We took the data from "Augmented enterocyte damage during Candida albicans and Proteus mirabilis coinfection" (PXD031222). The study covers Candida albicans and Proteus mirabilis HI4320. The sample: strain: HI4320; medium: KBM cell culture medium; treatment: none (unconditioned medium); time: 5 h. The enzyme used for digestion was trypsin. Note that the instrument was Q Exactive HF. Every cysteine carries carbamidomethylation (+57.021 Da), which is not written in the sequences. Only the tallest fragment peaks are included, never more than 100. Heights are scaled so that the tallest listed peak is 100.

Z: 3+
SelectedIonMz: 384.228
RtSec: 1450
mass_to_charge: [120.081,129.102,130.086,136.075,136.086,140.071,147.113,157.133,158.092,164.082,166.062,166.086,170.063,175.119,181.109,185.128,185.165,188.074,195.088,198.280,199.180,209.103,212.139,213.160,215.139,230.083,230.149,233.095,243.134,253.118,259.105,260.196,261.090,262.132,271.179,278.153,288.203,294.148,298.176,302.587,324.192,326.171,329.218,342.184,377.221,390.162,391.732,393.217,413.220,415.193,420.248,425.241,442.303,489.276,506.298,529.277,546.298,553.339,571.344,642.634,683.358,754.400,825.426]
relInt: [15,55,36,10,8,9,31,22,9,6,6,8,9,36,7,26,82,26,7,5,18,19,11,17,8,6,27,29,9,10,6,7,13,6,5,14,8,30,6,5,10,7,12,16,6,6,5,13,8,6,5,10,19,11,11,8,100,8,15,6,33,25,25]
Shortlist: {"VIIAAHGNSLR": "confident, 98%"}
Modifications: none | Monoisotopic mass: 1149.6618 Da | Bonds covered: 8 of 10 | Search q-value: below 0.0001
Fragment ions: 158.09 [y1-NH3]; 175.12 [y1]; 185.17 [a2]; 213.16 [b2]; 259.11 [GNS internal]; 271.18 [y2-NH3]; 288.20 [y2]; 342.18 [y6^2]; 413.22 [y8^2]; 489.28 [y4]; 529.28 [y5-NH3]; 546.30 [y5]; 683.36 [y6]; 754.40 [y7]; 825.43 [y8]